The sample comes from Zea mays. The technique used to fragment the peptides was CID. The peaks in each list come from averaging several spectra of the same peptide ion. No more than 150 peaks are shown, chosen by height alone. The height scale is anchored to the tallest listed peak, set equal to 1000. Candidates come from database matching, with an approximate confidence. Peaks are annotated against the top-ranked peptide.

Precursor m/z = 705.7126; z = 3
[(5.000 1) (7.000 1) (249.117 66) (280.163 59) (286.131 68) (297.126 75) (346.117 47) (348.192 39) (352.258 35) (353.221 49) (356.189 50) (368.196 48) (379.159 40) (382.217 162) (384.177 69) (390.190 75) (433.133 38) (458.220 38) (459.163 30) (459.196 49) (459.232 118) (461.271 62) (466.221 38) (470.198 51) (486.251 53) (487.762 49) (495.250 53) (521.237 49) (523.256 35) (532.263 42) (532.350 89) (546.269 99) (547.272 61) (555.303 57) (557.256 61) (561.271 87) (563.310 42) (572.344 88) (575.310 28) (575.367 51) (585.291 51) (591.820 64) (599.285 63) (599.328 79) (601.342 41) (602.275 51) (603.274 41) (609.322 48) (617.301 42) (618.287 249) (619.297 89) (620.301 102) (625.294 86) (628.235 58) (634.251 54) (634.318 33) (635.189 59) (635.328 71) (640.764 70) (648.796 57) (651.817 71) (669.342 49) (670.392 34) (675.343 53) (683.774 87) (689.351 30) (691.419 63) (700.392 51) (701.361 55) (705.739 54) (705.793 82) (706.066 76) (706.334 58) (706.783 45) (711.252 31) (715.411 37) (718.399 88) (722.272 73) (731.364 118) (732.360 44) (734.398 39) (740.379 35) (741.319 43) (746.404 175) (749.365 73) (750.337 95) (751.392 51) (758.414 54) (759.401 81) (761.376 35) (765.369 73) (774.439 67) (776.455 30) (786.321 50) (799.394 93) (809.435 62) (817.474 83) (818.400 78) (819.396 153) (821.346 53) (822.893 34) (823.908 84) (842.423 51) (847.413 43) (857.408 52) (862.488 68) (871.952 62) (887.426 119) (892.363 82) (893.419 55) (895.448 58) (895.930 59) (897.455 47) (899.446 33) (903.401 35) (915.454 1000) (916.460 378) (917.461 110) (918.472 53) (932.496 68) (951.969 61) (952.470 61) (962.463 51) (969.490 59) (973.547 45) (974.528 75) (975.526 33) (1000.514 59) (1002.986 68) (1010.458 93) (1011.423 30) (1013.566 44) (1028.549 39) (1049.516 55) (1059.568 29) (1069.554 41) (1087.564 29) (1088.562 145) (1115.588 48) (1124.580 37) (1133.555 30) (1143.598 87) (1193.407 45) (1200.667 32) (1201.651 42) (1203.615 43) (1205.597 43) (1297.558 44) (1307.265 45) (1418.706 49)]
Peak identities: 561.271 is y4, 618.287 is y5 +G, 731.364 is y6 +L, 818.400 is y7 +S, 915.454 is y8 +P, 458.220 is y8(2+), 1028.549 is y9 +L, 286.131 is b3 +EGV, 486.251 is b5 +LS, 599.328 is b6 +L, 746.404 is b7 +F, 973.547 is b9 +VQ, 1087.564 is b10 +N, 1200.667 is b11 +L, 897.455 is y8-18, 1124.580 is y10-18, 1069.554 is b10-18, 718.399 is a7, 1059.568 is a10, 356.189 is int QNL, 461.271 is int LSLF, 619.297 is y5 13C, 732.360 is y6 13C, 916.460 is y8 13C, 917.461 is y8 13C2, 918.472 is y8 13C3, 1201.651 is b11 13C
Matches:
1) EGVLSLFVQNLPSLGWEAR (confidence 0.99)
Chemical formula: C97H151N25O28 | Intensity explained: 31% | Order taken from the database: E1-V3, L4-S5, V8-Q9, W16-R19